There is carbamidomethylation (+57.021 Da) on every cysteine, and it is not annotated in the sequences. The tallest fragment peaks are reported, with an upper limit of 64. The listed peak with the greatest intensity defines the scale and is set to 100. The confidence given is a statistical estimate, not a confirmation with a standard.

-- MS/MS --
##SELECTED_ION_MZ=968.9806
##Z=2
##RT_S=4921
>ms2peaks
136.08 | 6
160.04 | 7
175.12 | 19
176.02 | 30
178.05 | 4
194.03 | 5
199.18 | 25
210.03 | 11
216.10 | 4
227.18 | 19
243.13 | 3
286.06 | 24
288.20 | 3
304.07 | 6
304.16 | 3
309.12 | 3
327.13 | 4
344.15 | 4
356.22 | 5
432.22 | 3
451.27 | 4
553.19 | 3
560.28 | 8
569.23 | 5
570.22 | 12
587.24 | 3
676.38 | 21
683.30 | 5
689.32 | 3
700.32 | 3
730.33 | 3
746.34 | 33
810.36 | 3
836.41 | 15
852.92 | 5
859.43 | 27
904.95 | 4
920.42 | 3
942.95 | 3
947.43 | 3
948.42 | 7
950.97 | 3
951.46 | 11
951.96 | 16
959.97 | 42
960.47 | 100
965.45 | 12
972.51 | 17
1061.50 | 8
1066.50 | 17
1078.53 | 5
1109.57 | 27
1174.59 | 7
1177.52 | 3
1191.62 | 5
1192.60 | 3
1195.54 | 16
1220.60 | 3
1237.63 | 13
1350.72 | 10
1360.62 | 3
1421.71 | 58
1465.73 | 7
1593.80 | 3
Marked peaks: 175.12 y1, 304.16 y2, 432.22 y3, 560.28 y4, 689.32 y5, 746.34 y6, 859.43 y7, 972.51 y8, 1109.57 y9, 1237.63 y10, 1350.72 y11, 1465.73 y12, 1593.80 y13, 904.95 y15++, 216.10 b2, 344.15 b3, 587.24 b5, 700.32 b6, 965.45 b8, 1078.53 b9, 1191.62 b10, 1220.60 y10-NH3, 852.92 y14-NH3++, 327.13 b3-NH3, 569.23 b5-H2O, 570.22 b5-NH3, 683.30 b6-NH3, 810.36 b7-H2O, 947.43 b8-H2O, 948.42 b8-NH3, 1061.50 b9-NH3, 1174.59 b10-NH3, 959.97 parent-H2O++, 960.47 parent-NH3++, 199.18 int. LL-CO, 227.18 int. LL
Top candidate: QSQQDLQHLLGEQQER 0.99
Molecular formula: C79H129N27O30
Theoretical neutral mass: 1935.9399 Da
Precursor error: +3.5 ppm
Backbone bonds with an ion: 15 of 15
Protein: Trichohyalin (TCHH, Q07283)
Species: Homo sapiens
Precursor neutral mass: 1935.947 Da
Order taken from the database: none

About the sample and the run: The sample material stems from Homo sapiens. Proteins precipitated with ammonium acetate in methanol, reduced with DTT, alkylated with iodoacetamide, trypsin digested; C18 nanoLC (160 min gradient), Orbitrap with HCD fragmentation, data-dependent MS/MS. The sample: material: reconstructed human epidermis. Proteins were proteolysed with trypsin. For these measurements the instrument was Q Exactive HF.